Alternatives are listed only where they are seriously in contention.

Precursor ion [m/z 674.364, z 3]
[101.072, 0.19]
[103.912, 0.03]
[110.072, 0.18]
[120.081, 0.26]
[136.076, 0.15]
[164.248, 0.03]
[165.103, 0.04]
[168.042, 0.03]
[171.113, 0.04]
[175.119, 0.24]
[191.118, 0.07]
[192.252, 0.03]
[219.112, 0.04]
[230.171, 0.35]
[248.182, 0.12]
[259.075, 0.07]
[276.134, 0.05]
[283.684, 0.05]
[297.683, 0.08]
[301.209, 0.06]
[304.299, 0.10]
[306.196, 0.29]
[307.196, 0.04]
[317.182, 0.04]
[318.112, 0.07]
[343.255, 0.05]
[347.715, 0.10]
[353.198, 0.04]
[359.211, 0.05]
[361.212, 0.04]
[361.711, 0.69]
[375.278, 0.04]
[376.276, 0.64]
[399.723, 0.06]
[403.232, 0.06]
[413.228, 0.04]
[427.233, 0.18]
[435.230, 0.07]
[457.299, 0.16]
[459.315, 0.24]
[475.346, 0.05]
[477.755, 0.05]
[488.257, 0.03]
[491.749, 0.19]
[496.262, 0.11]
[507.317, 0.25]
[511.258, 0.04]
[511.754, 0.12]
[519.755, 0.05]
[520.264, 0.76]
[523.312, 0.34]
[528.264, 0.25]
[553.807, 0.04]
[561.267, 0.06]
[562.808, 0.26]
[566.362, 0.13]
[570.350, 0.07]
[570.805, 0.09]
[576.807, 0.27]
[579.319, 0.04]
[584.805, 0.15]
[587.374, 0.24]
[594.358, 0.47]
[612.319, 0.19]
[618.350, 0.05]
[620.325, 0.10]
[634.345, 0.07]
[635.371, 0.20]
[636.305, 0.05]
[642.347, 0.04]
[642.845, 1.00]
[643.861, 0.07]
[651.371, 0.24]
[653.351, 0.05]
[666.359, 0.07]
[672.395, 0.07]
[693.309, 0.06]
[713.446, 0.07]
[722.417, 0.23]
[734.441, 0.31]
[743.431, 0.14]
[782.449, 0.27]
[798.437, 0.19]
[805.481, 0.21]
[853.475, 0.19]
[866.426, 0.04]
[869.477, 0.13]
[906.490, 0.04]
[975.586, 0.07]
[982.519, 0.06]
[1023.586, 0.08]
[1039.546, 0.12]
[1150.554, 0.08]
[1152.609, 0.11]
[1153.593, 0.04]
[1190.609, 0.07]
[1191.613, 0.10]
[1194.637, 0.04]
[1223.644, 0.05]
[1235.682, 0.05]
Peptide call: (+229.16)-LNHQMEGLAFQM(+15.99)K(+229.16) (prob. 99%)
Modified residues: a TMT 6/10/11-plex tag on the N-terminus, oxidation on M12 and a TMT 6/10/11-plex tag on K13; Monoisotopic mass: 2020.0640 Da; Bond coverage: 12 of 12; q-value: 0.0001; Protein: Apolipoprotein A-IV (Apoa4, P02651); Residues the ladder does not order: none
Peak annotations:
- 376.276: y1
- 523.312: y2
- 651.371: y3
- 798.437: y4
- 399.723: y4 2+
- 869.477: y5
- 343.255: b1
- 457.299: b2
- 594.358: b3
- 297.683: b3 2+
- 722.417: b4
- 361.711: b4 2+
- 427.233: b5 2+
- 491.749: b6 2+
- 520.264: b7 2+
- 1152.609: b8
- 576.807: b8 2+
- 1223.644: b9
- 612.319: b9 2+
- 459.315: y2-CH4SO
- 587.374: y3-CH4SO
- 634.345: y3-NH3
- 734.441: y4-CH4SO
- 805.481: y5-CH4SO
- 975.586: y7-CH4SO
- 353.198: b4-NH3 2+
- 511.258: b7-H2O 2+
- 511.754: b7-NH3 2+
- 566.362: a3
- 171.113: internal GL
- 191.118: internal AF-CO
- 219.112: internal AF
- 276.134: internal FQ
- 318.112: internal MEG
- 101.072: imm. Q
- 110.072: imm. H
- 120.081: imm. F
- 230.171: whole tag

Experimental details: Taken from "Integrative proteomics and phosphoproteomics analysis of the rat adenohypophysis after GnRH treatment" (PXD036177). Organism: Rattus norvegicus. Sample conditions: material: adenohypophysis; multiplexed conditions: negative control and GnRH (gonadorelin) treated. The peptides come from proteins digested with trypsin. MS2 spectra: HCD, acquired on Q Exactive HF.